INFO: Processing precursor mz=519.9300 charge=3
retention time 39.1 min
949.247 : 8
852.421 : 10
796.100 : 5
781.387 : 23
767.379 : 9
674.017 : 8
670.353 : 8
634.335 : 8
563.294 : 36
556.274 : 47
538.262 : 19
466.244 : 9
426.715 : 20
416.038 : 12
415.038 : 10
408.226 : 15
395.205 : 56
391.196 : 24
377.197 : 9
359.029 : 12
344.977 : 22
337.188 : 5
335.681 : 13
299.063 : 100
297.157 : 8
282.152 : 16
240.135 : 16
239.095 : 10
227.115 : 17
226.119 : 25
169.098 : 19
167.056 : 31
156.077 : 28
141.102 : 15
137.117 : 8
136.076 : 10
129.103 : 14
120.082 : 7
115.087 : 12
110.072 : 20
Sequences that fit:
1. SPVGSGAPQAAAPAPAAH isolated at M+1	very likely, 90%
Share of listed intensity explained: 49%
Bond coverage: 9 of 17
Organism: Homo sapiens
Measured neutral mass: 1556.768 Da (M+1 peak)
Order not shown by the fragments: S1-A7, P8-Q9, P15-A16
Fragment assignments:
110.072  imm H
156.077  y1+
226.119  GAP internal
227.115  y2+
240.135  AAP internal
282.152  y6++
297.157  APQ internal
337.188  APAP internal
377.197  y4-H2O+
395.205  y4+
408.226  PAPAA internal
466.244  y5+
538.262  b7-H2O+
556.274  b7+
563.294  y6+
634.335  y7+
781.387  b9+
852.421  b10+

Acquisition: Species of origin: Homo sapiens. Conditions of this sample: material: cultured cells; fraction: HILIC fraction 14. Note that fragmentation was by HCD.